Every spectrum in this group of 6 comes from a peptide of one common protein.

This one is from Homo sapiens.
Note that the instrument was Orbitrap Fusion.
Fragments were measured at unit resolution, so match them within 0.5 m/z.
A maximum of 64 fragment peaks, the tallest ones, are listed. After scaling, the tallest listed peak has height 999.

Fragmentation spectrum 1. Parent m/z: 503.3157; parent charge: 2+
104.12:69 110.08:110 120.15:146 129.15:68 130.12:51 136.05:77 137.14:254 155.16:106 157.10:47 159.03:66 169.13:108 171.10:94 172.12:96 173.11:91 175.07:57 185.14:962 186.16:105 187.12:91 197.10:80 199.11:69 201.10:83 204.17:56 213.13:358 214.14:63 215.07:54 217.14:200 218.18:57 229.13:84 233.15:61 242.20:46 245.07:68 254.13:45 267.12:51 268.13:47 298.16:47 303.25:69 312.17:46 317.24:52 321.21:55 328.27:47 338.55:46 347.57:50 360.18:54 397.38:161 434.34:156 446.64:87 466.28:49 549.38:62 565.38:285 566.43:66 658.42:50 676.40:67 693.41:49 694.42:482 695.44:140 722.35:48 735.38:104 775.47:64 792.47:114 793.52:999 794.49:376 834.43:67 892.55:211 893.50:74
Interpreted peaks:
- y2 +K[Label:13C(6)15N(2)]R[Label:13C(6)15N(4)], 321.21
- y3 +I, 434.34
- y4 +M, 565.38
- y5 +E, 694.42
- y6 +V, 793.52
- y6++, 397.38
- y7 +V, 892.55
- b2 +IV, 213.13
- b3 +V, 312.17
- y2-H2O, 303.25
- y5-H2O, 676.40
- y6-H2O, 775.47
- y1 or a2, 185.14
- imm(M), 104.12
- y4 isotope, 566.43
- y5 isotope, 695.44
- y6 isotope, 794.49
- y7 isotope, 893.50
Shortlist:
* IVVEMIK[Label:13C(6)15N(2)]R[Label:13C(6)15N(4)], probability 99%

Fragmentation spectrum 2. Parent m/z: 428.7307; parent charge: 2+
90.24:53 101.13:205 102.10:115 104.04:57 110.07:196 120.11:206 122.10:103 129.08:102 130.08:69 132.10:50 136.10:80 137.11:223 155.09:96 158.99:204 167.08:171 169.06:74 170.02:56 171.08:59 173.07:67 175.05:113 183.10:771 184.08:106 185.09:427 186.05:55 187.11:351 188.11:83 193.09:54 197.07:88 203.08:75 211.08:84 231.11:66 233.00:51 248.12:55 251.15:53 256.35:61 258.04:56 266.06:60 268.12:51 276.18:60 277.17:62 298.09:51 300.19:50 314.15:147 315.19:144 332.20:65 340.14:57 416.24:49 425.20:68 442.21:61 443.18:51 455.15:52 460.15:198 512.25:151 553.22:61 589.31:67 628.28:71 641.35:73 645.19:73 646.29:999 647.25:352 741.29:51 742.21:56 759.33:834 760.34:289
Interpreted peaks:
- y1 +R[Label:13C(6)15N(4)], 185.09
- y2 +F, 332.20
- y3 +Q, 460.15
- y4 +E, 589.31
- y5 +G, 646.29
- y6 +L, 759.33
- b2 +PL, 211.08
- b3 +G, 268.12
- y1-H2O, 167.08
- y2-H2O, 314.15
- y3-H2O, 442.21
- y5-H2O, 628.28
- y6-H2O, 741.29
- b2-H2O, 193.09
- a2, 183.10
- imm(F), 120.11
- y5 isotope, 647.25
- y6 isotope, 760.34
Shortlist:
* PLGEQFR[Label:13C(6)15N(4)], probability 99%

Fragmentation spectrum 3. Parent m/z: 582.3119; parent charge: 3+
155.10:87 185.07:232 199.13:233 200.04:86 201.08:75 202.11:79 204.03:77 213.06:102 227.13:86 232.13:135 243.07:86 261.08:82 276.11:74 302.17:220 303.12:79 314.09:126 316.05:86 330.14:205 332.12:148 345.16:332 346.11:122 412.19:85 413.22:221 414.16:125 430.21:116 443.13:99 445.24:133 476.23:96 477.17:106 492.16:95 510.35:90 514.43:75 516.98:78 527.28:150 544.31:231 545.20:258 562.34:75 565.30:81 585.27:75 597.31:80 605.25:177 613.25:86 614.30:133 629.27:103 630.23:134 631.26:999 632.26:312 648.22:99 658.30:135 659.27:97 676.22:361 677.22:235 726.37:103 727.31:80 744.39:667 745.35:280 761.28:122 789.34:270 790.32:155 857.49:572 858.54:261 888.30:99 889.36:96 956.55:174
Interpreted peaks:
- y1 +K[Label:13C(6)15N(2)], 155.10
- y2 +F, 302.17
- y3 +Q, 430.21
- y4 +N, 544.31
- y5 +S, 631.26
- y6 +I, 744.39
- y7 +L, 857.49
- y8 +V, 956.55
- b2 +C[Carbamidomethyl]A, 232.13
- b3 +L, 345.16
- b4 +M, 476.23
- b5 +E, 605.25
- b6 +A, 676.22
- b7 +L, 789.34
- y3-H2O, 412.19
- y3-NH3, 413.22
- y4-NH3, 527.28
- y5-NH3, 614.30
- y6-H2O, 726.37
- a2, 204.03
- b6-H2O or b12++, 658.30
- y5 isotope, 632.26
- y6 isotope, 745.35
- b7 isotope, 790.32
- y7 isotope, 858.54
Shortlist:
* C[Carbamidomethyl]ALMEALVLISNQFK[Label:13C(6)15N(2)], probability 99%

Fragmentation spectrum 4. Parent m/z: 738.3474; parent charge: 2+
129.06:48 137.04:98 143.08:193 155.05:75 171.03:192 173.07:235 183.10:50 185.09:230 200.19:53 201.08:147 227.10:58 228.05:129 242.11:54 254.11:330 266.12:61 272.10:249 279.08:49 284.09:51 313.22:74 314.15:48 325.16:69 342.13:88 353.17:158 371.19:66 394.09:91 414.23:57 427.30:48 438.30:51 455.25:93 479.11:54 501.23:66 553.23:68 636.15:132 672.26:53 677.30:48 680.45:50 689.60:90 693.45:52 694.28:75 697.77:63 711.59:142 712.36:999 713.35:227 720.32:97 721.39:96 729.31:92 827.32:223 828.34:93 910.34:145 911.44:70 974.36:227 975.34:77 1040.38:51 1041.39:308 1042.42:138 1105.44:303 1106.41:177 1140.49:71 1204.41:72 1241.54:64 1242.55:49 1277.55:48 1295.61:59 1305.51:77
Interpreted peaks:
- y1 +R[Label:13C(6)15N(4)], 185.09
- y2 +Q, 313.22
- y4 +ST, 501.23
- y6 +PN, 712.36
- y7 +D, 827.32
- y8 +M[Oxidation], 974.36
- y9 +M, 1105.44
- y9++, 553.23
- y10 +V, 1204.41
- y11 +T, 1305.51
- b2 +AV, 171.03
- b3 +T, 272.10
- b4 +V, 371.19
- b9, 975.34
- y6-H2O, 694.28
- b3-H2O, 254.11
- b4-H2O, 353.17
- a2, 143.08
- precursor-H2O++, 729.31
- y6 isotope, 713.35
- y7 isotope, 828.34
- y9 isotope, 1106.41
Shortlist:
* AVTVMM[Oxidation]DPNSTQR[Label:13C(6)15N(4)], probability 98%

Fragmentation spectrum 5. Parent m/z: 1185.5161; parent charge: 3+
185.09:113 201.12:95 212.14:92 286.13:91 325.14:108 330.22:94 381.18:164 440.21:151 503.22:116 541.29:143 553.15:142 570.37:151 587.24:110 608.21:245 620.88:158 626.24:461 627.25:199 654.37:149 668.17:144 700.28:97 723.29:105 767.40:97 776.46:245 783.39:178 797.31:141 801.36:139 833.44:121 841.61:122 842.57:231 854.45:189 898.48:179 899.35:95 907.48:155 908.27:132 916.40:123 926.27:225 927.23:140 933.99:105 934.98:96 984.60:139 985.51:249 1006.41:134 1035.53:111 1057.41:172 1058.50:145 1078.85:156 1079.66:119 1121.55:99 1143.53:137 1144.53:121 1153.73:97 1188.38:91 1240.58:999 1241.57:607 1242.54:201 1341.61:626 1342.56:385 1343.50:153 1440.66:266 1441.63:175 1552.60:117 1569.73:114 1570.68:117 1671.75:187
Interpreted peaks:
- y2 +GK[Label:13C(6)15N(2)], 212.14
- y3 +L, 325.14
- y4 +D, 440.21
- y5 +T, 541.29
- y6 +L, 654.37
- y7 +E, 783.39
- y8 +A, 854.45
- y9 +M, 985.51
- y11 +SA, 1143.53
- y12 +P, 1240.58
- y12++, 620.88
- y13 +T, 1341.61
- y14 +V, 1440.66
- y15 +E, 1569.73
- b4, 381.18
- b7 +SSA, 626.24
- b8 +P, 723.29
- b11 +PAD, 1006.41
- b16++, 776.46
- b18++ +MM, 907.48
- b7-H2O, 608.21
- b18-H2O++, 898.48
- b19-H2O++, 933.99
- b7 isotope, 627.25
- y11 isotope, 1144.53
- y12 isotope, 1241.57
- y13 isotope, 1342.56
- y14 isotope, 1441.63
- y15 isotope, 1570.68
Shortlist:
* GADHSSAPPADGDDEEMMATEVTPSAMAELTDLGK[Label:13C(6)15N(2)], probability 99%

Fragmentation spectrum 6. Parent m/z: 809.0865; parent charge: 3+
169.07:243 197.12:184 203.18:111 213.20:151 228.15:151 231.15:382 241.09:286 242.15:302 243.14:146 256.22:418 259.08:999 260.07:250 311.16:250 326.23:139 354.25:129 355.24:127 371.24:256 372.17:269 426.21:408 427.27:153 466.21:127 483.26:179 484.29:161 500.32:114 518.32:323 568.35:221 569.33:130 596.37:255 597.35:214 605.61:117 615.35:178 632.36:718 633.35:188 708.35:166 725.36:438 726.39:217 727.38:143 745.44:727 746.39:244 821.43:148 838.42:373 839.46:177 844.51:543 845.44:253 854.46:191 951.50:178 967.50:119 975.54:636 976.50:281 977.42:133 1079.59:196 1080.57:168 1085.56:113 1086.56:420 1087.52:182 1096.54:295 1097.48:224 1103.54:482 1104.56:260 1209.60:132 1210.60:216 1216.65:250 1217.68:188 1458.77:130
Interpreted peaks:
- y2 +TK[Label:13C(6)15N(2)], 256.22
- y3 +D, 371.24
- y4 +F, 518.32
- y5 +N, 632.36
- y6 +L, 745.44
- y7 +V, 844.51
- y8 +M, 975.54
- y9 +Q, 1103.54
- y10 +L, 1216.65
- y12 +EL, 1458.77
- b2 +EE, 259.08
- b3 +I, 372.17
- b5 +PV, 568.35
- b8 +NDG, 854.46
- b9 +I, 967.50
- b10 +E, 1096.54
- b11 +L, 1209.60
- b11++, 605.61
- y4-H2O, 500.32
- y5-NH3, 615.35
- y9-NH3, 1086.56
- b2-H2O, 241.09
- b11-H2O++, 596.37
- a2, 231.15
- y3-NH3 or b3-H2O, 354.25
- b19++ or y9-H2O, 1085.56
- y5 isotope, 633.35
- y6 isotope, 746.39
- y7 isotope, 845.44
- y8 isotope, 976.50
- y9-NH3 isotope, 1087.52
- b10 isotope, 1097.48
- y9 isotope, 1104.56
- y10 isotope, 1217.68
Shortlist:
* EEIPVNDGIELLQMVLNFDTK[Label:13C(6)15N(2)], probability 99%

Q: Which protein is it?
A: Exportin-5 (XPO5, Q9HAV4).

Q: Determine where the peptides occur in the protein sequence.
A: AVTVMMDPNSTQR (16-28), IVVEMIKR (119-126), EEIPVNDGIELLQMVLNFDTK (524-544), CALMEALVLISNQFK (646-660), GADHSSAPPADGDDEEMMATEVTPSAMAELTDLGK (982-1016), PLGEQFR (1161-1167).

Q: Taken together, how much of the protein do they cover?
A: Coverage by residue: 99 of 1204 (8%).